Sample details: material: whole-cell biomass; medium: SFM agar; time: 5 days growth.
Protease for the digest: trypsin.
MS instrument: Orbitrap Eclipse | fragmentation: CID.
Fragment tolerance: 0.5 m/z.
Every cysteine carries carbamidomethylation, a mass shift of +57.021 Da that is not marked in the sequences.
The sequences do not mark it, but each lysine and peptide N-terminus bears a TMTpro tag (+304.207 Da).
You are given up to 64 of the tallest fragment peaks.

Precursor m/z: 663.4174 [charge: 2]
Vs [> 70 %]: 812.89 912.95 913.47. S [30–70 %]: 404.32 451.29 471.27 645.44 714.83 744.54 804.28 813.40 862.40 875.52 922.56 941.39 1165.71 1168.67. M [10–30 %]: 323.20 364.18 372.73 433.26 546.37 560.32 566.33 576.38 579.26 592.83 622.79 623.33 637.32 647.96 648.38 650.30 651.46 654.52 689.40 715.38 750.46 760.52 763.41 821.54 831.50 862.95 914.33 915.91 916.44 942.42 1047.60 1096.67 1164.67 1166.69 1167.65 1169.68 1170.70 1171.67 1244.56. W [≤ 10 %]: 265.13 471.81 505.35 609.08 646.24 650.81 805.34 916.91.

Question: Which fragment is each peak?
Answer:
451.29 y1
566.33 y2
637.32 y3
750.46 y4
821.54 y5
922.56 y6
404.32 b1
505.35 b2
576.38 b3
689.40 b4
760.52 b5
875.52 b6
433.26 y1-H2O
654.52 p-H2O 2+

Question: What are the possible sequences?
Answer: VTALADK
Posterior probability: 0.99